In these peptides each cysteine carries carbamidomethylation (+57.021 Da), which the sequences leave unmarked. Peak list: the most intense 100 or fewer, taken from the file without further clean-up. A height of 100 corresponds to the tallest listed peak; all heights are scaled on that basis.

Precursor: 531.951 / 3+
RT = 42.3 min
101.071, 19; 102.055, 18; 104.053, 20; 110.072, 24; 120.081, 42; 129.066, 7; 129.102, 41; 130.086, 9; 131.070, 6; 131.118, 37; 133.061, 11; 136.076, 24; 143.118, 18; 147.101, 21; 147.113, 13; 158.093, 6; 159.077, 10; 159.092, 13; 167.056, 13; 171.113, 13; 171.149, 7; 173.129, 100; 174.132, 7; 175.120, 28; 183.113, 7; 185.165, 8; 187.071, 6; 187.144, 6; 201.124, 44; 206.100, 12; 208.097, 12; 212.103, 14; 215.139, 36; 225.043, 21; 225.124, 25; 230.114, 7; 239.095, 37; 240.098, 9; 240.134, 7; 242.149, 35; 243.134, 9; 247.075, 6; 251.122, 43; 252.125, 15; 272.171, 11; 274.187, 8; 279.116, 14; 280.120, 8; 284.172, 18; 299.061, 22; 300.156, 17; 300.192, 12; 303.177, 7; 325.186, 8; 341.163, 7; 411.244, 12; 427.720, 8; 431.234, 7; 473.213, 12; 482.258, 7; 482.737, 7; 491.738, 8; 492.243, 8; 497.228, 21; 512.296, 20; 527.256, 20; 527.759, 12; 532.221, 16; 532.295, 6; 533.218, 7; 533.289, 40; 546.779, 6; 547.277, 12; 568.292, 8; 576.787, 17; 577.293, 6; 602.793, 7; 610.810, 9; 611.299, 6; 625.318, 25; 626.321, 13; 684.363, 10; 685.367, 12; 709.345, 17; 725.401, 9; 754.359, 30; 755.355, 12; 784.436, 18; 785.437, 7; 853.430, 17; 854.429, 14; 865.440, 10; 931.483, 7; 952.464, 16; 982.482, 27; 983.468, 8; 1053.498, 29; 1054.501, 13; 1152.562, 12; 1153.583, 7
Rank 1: LQTVVAEVEGHQQR (99%)
Modifications: none | Chemical formula: C67H112N22O23 | Theoretical neutral mass: 1592.8271 Da | Explained intensity: 30% | Protein: Cilia- and flagella-associated protein 74 (CFAP74, D4P3R7) | Position in protein: 109-122 | Precursor neutral mass: 1592.831 Da | Stretches of unproven order: L1-Q2, T3-V4
Fragment annotation:
101.071,imm(Q)
102.055,imm(E)
110.072,imm(H)
158.093,y1-NH3
175.120,y1
225.124,b2-NH3
242.149,b2
300.156,internal VAE
300.192,internal TVV
303.177,y2
325.186,b3-H2O
431.234,y3
482.737,y8-H2O(2+)
491.738,y8(2+)
492.243,y8(2+) isotope
527.256,y9(2+)
527.759,y9(2+) isotope
568.292,y4
576.787,y10(2+)
577.293,y10(2+) isotope
625.318,y5
626.321,y5 isotope
754.359,y6
853.430,y7
854.429,y7 isotope
982.482,y8
1053.498,y9
1054.501,y9 isotope
1152.562,y10

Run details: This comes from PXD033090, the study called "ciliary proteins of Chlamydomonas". The sample was prepared from Chlamydomonas reinhardtii. Sample details: strain: 21gr (CC-1690, mt+); genotype: wild type; material: cilia. Cleaved with trypsin. Acquisition: HCD on Q Exactive HF.